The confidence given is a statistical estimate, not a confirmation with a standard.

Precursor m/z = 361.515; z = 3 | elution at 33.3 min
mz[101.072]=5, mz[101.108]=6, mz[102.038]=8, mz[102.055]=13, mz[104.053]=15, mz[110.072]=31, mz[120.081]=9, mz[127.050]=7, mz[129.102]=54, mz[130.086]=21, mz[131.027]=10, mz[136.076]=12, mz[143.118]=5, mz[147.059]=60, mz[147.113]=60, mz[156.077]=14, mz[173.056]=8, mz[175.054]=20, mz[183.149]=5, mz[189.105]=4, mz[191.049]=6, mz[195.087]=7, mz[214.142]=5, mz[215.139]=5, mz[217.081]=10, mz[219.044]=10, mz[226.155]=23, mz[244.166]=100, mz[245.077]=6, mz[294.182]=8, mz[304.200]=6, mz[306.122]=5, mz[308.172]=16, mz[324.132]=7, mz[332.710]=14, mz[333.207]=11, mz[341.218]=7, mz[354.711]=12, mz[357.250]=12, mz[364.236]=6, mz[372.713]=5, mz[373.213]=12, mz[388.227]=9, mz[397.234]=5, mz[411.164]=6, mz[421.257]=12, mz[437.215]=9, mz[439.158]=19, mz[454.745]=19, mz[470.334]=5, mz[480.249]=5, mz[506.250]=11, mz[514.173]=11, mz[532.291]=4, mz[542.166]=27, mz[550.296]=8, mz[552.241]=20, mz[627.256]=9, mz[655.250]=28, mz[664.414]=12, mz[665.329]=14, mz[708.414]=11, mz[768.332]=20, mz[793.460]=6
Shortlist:
- ACDEGHIIPK: confident, 99%
Molecular formula: C46H75N13O15S
Monoisotopic mass: 1081.5226 Da
Share of listed intensity explained: 64%
Bond coverage: 9 of 9
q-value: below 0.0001
Protein: Isovaleryl-CoA dehydrogenase, mitochondrial (Ivd, Q9JHI5)
Position in protein: 347-356
Precursor neutral mass: 1081.523 Da
Stretches of unproven order: none
Assignments: 101.108 is immonium K, 102.055 is immonium E, 110.072 is immonium H, 129.102 is y1-H2O, 130.086 is y1-NH3, 147.059 is a2, 147.113 is y1, 175.054 is b2, 191.049 is int CD-CO, 195.087 is int GH, 217.081 is int DE-CO, 219.044 is int CD, 226.155 is y2-H2O, 244.166 is y2, 245.077 is int DE, 304.200 is y5++, 306.122 is int EGH-H2O, 308.172 is int GHI, 324.132 is int EGH, 332.710 is y6++, 357.250 is y3, 364.236 is int HII, 388.227 is y7-H2O++, 397.234 is y7++, 421.257 is int GHII, 437.215 is int EGHI, 439.158 is int DEGH, 454.745 is y8++, 470.334 is y4, 506.250 is y9++, 664.414 is y6, 793.460 is y7

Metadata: Biological source: Mus musculus. Sample conditions: strain: C57BL/10J; extract: SDS lysate, MED FASP LysC and trypsin digest. Proteolysis: trypsin. The instrument in this experiment was Q Exactive HF; ions were fragmented by HCD.